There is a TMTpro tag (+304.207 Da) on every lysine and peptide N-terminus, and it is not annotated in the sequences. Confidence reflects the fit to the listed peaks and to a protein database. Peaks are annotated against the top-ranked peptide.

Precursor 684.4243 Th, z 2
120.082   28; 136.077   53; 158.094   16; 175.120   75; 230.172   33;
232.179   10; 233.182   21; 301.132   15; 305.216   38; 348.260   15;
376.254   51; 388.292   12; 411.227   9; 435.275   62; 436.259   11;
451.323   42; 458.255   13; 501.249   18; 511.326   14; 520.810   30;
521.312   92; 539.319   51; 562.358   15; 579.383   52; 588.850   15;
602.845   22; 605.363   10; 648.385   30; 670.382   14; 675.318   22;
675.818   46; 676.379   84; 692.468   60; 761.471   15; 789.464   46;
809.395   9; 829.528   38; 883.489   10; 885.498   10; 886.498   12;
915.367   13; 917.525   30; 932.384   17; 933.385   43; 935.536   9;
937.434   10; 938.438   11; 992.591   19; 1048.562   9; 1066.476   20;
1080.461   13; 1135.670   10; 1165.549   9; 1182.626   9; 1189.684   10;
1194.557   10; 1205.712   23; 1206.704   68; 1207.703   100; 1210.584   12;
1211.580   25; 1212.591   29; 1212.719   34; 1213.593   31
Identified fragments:
y1 +K 451.323
y4 +AGL 692.468
y5 +H 829.528
y6 +Y 992.591
b1 +A 376.254
b2 +Y 539.319
b3 +H 676.379
b6 +AGL 917.525
b2-18 521.312
a1 348.260
a2 511.326
a3 648.385
Imm-Y 136.077
tag ion 305.216
Top candidate: AYHAGLK (moderate)

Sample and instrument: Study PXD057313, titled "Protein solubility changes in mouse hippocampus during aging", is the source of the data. The sample analysed here came from Mus musculus. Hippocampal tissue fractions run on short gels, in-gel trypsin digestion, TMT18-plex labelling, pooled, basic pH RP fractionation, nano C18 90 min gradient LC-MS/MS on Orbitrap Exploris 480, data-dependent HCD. Conditions of this sample: run type: fraction series; material: hippocampus; fraction: 7. For digestion, trypsin was used. Run on Orbitrap Exploris 480, fragmented with HCD.